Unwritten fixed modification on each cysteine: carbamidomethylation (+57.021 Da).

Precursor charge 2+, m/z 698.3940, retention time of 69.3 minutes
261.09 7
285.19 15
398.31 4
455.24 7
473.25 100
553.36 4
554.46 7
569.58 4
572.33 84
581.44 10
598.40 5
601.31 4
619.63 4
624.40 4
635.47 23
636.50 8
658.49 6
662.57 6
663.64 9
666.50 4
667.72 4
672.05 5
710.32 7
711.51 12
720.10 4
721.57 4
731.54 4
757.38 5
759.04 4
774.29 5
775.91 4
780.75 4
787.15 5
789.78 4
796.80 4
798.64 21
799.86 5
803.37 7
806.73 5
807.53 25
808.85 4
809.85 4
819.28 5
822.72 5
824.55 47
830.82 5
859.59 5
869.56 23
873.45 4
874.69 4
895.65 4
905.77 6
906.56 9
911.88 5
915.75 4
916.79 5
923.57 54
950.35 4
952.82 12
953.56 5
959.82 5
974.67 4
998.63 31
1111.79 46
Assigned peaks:
473.25  y5
572.33  y6
798.64  y8
869.56  y9
998.63  y10
1111.79  y11
285.19  b3
398.31  b4
598.40  b6
711.51  b7
824.55  b8
923.57  b9
455.24  y5-H2O
581.44  b6-NH3
807.53  b8-NH3
906.56  b9-NH3
895.65  a9
Ranking: {"NGIIEALLVPDGGK": "very strong"}
Theoretical neutral mass: 1394.7769 Da
Precursor mass error: -2.5 ppm
Explained intensity: 67%
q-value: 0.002
Neutral mass: 1394.773 Da
Peptide ends: one end was not made by the enzyme
Stretches of unproven order: N1-I3, P10-K14

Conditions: The study covers Mus musculus and Rattus norvegicus. Recorded for this sample: method: Orbitrap Elite, nanoLC-MS/MS, CID top-10, positive; genotype: wild type; treatment: affinity purification with anti-GluA1-4 antibody mix. Protease: trypsin. Fragmented by CID. Fragments were measured at unit resolution, so match them within 0.5 m/z.